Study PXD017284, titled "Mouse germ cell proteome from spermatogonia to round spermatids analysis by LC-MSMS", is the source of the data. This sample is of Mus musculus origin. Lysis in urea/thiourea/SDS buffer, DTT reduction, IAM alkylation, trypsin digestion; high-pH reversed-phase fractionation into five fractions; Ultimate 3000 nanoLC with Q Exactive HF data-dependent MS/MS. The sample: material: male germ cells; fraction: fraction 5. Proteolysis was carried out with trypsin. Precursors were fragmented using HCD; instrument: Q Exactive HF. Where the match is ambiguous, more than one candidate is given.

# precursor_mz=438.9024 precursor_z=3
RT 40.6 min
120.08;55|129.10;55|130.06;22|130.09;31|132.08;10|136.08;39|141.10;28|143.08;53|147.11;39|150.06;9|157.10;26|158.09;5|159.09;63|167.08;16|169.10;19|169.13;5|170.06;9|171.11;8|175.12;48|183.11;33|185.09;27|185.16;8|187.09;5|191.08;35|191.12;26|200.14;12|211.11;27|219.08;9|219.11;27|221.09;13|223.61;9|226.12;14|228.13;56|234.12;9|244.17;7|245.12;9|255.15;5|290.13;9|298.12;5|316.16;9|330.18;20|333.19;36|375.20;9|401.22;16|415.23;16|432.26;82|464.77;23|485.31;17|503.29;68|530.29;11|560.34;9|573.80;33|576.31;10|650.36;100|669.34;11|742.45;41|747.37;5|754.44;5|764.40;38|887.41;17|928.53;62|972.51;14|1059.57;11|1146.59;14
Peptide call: APSMWTRPQIK
Match probability: 0.99
PTMs: none
Formula: C59H95N17O15S
Backbone bonds with an ion: 7 of 10
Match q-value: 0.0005
Protein match: Golgi resident protein GCP60 (Acbd3, Q8BMP6)
Location: 368-378
Stretches of unproven order: T6-R7, P8-I10
Identified fragments:
- y1-H2O, 129.10
- y1-NH3, 130.09
- a2, 141.10
- y1, 147.11
- imm(W), 159.09
- b2, 169.10
- a3, 228.13
- y10^3+, 415.23
- y7^2+, 464.77
- y4, 485.31
- y8^2+, 530.29
- y9^2+, 573.80
- y6, 742.45
- y7, 928.53
- y8, 1059.57